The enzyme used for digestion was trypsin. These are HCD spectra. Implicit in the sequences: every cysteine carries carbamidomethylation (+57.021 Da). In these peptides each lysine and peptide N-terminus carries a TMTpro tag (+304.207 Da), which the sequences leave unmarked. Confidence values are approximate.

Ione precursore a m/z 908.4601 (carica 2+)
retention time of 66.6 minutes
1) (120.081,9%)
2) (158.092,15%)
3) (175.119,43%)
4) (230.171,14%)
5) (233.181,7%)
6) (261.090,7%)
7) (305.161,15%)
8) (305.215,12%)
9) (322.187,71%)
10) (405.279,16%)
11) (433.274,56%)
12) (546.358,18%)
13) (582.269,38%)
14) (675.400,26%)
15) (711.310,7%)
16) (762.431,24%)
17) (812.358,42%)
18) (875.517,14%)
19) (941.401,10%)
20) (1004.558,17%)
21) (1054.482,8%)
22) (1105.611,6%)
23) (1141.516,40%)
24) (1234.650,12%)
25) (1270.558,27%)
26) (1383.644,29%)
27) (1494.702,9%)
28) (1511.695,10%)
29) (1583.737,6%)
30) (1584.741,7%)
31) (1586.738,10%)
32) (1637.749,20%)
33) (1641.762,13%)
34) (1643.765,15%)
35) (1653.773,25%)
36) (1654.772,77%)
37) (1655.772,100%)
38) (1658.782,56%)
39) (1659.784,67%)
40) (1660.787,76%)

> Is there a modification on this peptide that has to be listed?
No.

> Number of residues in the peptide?
12 residues long.

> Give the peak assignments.
ion	m/z
y1	175.119
y2	322.187
y4	582.269
y5	711.310
y6	812.358
y7	941.401
y8	1054.482
y9	1141.516
y10	1270.558
y11	1383.644
b1	433.274
b2	546.358
b3	675.400
b4	762.431
b5	875.517
b6	1004.558
b7	1105.611
b8	1234.650
y1-NH3	158.092
y2-NH3	305.161
a1	405.279
int. EM	261.090
F immonium	120.081
cleaved tag	305.215

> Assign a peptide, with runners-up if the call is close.
QIESLETEMEFR (high)